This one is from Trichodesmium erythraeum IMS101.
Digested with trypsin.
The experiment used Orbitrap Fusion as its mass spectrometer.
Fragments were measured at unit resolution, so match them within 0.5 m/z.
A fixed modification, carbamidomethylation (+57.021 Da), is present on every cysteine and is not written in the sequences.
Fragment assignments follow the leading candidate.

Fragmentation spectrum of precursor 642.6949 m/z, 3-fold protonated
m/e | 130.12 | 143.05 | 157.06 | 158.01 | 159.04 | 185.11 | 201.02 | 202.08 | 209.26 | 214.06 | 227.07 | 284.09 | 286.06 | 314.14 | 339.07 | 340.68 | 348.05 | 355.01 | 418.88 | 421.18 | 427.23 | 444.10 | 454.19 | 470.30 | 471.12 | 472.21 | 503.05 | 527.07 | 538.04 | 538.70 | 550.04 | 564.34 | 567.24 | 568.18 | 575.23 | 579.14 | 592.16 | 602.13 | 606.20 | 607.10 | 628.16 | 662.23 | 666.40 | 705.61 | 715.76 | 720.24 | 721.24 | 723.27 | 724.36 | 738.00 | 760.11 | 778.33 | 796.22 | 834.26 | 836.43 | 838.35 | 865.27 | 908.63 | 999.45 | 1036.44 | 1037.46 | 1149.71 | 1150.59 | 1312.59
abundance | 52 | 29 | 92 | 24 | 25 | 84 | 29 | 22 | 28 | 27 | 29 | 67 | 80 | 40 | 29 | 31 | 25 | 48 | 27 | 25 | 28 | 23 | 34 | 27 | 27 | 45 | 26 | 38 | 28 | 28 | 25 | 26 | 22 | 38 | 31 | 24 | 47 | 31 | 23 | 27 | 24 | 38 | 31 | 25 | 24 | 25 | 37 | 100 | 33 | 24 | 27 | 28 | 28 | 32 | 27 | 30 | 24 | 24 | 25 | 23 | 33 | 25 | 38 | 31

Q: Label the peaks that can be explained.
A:
ion	m/z
y2	284.09
y3	355.01
y4	454.19
y5	567.24
y6	666.40
y7	723.27
y8	836.43
y8(2+)	418.88
y10	1036.44
y11	1149.71
y11(2+)	575.23
y12	1312.59
b2	185.11
b3	314.14
b5	527.07
b11(2+)	602.13
a2	157.06
a3	286.06
y7 M+1	724.36

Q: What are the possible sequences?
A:
1. ALEVNSYLEALGVLVAHK: near certain

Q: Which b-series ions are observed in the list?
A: b2, b3, b5 and b11.

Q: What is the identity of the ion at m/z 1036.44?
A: What appears at m/z 1036.44 is y10, namely the last 10 residues (EALGVLVAHK), charge 1+.